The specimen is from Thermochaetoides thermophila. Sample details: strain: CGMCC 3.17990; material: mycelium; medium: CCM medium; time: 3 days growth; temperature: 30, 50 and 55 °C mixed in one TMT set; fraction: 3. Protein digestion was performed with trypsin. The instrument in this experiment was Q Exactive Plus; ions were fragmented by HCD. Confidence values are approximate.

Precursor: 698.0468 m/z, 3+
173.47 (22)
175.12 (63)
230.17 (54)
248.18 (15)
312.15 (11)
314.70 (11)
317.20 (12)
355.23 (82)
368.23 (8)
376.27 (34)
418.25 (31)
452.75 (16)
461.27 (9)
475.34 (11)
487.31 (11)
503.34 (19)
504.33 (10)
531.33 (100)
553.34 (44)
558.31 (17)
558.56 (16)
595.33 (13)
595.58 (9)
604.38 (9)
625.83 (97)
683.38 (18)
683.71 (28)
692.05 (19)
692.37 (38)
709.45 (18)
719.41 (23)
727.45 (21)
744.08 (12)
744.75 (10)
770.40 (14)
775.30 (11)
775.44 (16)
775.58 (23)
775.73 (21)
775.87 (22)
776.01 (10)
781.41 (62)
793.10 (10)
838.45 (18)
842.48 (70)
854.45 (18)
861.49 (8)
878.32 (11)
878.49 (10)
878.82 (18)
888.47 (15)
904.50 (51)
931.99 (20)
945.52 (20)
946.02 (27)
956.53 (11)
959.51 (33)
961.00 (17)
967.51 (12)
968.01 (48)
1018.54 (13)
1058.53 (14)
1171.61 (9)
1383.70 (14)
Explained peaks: {"y(1)+ +R": 175.12, "y(5)+": 553.34, "y(6)+ +R": 709.45, "y(6)++": 355.23, "y(8)++ +PD": 461.27, "y(11)++ +NTN": 625.83, "y(14)++ +PVD": 781.41, "y(16)++ +TI": 888.47, "b(1)+ +[+229.1629]-S": 317.20, "b(2)+ +T": 418.25, "b(3)+ +I": 531.33, "b(5)+ +PV": 727.45, "b(6)+ +D": 842.48, "b(7)+ +N": 956.53, "b(9)+ +TN": 1171.61, "b(11)+ +PD": 1383.70, "b(12)++ +R": 770.40, "b(14)++ +PA": 854.45, "b(16)++ +PL": 959.51, "y(3)-NH3+": 368.23, "y(8)-NH3+": 904.50, "y(8)-NH3++": 452.75, "y(9)-NH3+": 1018.54, "a(3)+": 503.34, "precursor-H2O+++": 692.05, "precursor-NH3+++": 692.37, "int PVD": 312.15, "intact tag": 230.17}
Match: [+229.1629]-STIPVDNTNPDRPAPLR
How sure: confident
Precursor mass error: -4.3 ppm
Cleavages seen: 11 of 16
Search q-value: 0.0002
Protein match: Uncharacterized protein (CTHT_0007400, G0RYP3)
Taxon: Chaetomium thermophilum
Precursor neutral mass: 2091.119 Da
Order not fixed by the main ion series: P4-V5, T8-N9, P10-D11, P13-A14, P15-L16